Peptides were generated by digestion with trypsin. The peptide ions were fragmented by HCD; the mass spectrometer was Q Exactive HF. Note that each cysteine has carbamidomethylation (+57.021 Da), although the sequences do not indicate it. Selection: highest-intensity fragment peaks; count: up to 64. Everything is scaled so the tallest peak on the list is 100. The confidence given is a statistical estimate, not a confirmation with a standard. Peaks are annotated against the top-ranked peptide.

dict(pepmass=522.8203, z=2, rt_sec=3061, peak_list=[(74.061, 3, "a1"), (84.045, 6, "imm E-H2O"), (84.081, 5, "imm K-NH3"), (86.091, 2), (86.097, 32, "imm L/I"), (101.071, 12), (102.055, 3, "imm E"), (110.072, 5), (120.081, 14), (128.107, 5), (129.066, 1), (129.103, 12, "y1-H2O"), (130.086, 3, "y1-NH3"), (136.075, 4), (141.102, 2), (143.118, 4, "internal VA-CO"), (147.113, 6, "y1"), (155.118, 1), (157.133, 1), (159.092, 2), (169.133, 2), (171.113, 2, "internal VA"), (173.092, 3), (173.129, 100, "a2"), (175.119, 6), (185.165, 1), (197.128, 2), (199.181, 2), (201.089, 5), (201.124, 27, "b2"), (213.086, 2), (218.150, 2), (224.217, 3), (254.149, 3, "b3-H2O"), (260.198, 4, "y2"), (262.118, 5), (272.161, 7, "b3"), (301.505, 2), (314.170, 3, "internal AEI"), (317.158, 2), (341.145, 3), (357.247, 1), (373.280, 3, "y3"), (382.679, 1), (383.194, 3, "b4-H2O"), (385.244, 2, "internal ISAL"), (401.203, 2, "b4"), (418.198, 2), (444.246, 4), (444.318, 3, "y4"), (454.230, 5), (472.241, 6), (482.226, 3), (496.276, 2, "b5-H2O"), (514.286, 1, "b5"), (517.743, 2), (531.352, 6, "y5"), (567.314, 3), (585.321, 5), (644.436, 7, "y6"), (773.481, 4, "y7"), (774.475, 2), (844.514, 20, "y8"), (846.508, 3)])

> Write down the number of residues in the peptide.
Residues: 10.

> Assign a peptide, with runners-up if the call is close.
TVAEISALLK
Match probability: 99%

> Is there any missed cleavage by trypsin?
No missed cleavages.